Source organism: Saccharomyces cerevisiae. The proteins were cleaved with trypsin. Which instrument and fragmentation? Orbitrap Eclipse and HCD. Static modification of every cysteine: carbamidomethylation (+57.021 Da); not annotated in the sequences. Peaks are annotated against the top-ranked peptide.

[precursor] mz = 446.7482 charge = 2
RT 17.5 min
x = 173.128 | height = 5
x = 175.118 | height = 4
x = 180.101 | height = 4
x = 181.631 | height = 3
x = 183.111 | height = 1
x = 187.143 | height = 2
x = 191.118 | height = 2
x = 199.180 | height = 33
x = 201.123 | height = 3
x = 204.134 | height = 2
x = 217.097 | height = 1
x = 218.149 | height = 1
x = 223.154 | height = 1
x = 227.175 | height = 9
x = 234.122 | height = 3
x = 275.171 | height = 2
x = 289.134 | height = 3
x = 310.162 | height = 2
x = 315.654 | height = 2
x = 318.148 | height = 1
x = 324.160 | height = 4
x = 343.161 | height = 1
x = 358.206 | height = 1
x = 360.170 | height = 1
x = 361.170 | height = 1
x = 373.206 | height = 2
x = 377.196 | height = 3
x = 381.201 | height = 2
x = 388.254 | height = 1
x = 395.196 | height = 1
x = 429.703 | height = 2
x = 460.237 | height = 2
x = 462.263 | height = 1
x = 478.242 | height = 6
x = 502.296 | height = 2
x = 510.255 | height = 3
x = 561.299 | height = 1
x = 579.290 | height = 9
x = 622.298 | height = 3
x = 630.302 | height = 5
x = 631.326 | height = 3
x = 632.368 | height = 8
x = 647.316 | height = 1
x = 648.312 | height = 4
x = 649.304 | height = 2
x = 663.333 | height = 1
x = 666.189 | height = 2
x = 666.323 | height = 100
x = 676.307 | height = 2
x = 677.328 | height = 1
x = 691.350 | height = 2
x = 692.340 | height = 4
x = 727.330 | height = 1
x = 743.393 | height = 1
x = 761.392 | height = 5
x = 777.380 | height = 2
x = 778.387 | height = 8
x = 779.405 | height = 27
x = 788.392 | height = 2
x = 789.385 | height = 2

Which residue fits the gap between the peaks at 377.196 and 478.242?
The step is 101.046; threonine (T) has residue mass 101.048 and matches it.

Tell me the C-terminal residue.
Arginine (R)

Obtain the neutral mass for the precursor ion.
Multiplying (m/z − 1.00728) by 2 gives a neutral mass of 891.482 Da.

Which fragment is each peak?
{"173.128": "int LS-CO", "175.118": "y1", "183.111": "int LS-H2O", "199.180": "a2", "201.123": "int LS", "227.175": "b2", "289.134": "y2-NH3", "360.170": "y3-NH3", "361.170": "int STTA", "377.196": "y3", "381.201": "y7-H2O^2", "460.237": "y4-H2O", "478.242": "y4", "579.290": "y5", "648.312": "y6-H2O", "666.323": "y6", "761.392": "y7-H2O", "779.405": "y7"}

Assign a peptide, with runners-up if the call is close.
ILSTTAMR
Probability correct: 99%

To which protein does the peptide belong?
1,3-beta-glucan synthase component FKS1 (FKS1, P38631), residues 650 to 657.